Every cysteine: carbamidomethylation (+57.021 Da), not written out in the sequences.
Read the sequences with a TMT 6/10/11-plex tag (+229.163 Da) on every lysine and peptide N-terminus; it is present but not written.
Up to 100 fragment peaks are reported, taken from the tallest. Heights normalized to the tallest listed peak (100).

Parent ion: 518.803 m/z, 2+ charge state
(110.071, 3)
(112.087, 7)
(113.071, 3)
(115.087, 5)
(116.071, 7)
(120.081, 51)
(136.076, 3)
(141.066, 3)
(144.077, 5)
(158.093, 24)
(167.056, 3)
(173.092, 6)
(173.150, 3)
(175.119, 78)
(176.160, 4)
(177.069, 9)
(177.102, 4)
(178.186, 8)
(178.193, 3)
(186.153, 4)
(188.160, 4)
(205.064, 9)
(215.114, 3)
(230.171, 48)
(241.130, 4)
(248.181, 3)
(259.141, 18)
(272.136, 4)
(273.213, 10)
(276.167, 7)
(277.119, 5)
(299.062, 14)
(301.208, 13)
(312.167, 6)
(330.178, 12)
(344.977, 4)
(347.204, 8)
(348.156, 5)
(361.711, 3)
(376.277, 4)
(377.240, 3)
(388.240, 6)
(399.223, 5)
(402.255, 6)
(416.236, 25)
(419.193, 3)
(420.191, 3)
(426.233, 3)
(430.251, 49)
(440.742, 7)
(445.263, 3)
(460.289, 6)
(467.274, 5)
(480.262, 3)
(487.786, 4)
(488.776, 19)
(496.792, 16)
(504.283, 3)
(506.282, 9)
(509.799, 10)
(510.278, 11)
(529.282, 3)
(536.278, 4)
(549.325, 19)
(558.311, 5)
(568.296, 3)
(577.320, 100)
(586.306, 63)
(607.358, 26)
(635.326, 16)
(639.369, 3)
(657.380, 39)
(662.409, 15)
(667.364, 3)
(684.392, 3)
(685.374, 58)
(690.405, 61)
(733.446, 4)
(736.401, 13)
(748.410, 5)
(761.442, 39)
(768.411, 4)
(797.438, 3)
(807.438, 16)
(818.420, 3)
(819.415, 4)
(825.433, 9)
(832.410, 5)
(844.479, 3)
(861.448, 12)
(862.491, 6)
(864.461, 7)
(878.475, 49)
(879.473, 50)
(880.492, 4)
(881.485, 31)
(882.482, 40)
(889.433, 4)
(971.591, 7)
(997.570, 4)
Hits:
#1 AEFIATR (confidence 99%)
Modified residues: only the fixed ones
Explained intensity: 47%
Bonds covered: 6 of 6
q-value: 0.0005
Protein: VPS35 endosomal protein-sorting factor-like (VPS35L, Q7Z3J2)
Stretches of unproven order: none
Assignments: 175.119 = y1, 276.167 = y2, 347.204 = y3, 460.289 = y4, 607.358 = y5, 736.401 = y6, 301.208 = b1, 430.251 = b2, 577.320 = b3, 690.405 = b4, 761.442 = b5, 862.491 = b6, 158.093 = y1-17, 259.141 = y2-17, 330.178 = y3-17, 844.479 = b6-18, 273.213 = a1, 402.255 = a2, 549.325 = a3, 662.409 = a4, 733.446 = a5, 509.799 = precursor-18^2+, 173.092 = internal-AT, 277.119 = internal-EF, 112.087 = R-17 immonium, 120.081 = F immonium, 230.171 = intact tag

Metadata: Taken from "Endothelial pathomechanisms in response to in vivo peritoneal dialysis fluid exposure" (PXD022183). Organism of origin: Homo sapiens. The sample was digested using trypsin. The measurements used Q Exactive as the mass spectrometer and HCD for fragmentation.